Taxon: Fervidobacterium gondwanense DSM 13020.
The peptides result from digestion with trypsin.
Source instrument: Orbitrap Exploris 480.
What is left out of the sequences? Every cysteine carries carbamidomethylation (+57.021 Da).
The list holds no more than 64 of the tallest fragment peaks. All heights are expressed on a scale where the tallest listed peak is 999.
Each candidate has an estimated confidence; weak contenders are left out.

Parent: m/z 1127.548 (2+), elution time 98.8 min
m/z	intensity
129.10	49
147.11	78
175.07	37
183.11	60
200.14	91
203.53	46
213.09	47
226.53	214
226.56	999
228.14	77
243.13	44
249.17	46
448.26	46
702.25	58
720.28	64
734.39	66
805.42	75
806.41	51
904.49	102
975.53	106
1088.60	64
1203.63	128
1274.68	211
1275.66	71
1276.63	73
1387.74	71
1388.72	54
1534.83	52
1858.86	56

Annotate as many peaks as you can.
y1-H2O 129.10, y1 147.11, y4 448.26, b7-H2O 702.25, b7 720.28, y7 734.39, y8 805.42, y9 904.49, y10 975.53, y11 1088.60, y12 1203.63, y13 1274.68, y14 1387.74, y15 1534.83

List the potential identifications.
{"SGETEDTFIADLAVATNAGMIK": "99%"}

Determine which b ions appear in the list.
b7.

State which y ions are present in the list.
y1, y4, y7, y8, y9, y10, y11, y12, y13, y14 and y15.

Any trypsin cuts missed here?
No missed cleavages.

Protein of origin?
Enolase (eno, A0A1M7RZQ5), residues 370 to 391.